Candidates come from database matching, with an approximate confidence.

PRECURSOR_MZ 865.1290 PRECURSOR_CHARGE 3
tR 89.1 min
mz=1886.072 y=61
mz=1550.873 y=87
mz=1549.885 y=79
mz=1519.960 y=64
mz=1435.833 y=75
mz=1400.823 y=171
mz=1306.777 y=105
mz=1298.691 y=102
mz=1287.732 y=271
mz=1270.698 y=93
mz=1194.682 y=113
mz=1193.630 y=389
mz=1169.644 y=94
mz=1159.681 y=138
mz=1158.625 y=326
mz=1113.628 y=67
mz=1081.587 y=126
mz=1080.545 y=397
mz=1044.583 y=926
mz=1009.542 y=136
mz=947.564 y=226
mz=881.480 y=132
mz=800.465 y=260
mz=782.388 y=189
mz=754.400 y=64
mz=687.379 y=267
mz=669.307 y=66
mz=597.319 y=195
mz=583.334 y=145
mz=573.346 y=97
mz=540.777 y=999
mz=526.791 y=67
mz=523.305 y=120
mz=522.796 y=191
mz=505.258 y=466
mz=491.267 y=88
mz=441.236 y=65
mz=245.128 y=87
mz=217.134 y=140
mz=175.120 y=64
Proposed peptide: PAEYAHLVQAIIENPFLNGEVIR
Match confidence: secure
Competing matches: none
Calculated monoisotopic mass: 2592.3700 Da; Measured neutral mass: 2592.365 Da
Assignments:
175.120 y1
217.134 int. PF-CO
245.128 int. PF
441.236 b8++
505.258 b9++
522.796 y9++
540.777 b10++
597.319 b11++
669.307 b6
687.379 y6
782.388 b7
800.465 y7
1044.583 y9
1080.545 b10
1158.625 y10
1193.630 b11

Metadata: The sample is from Homo sapiens. Peptide fragmentation: HCD.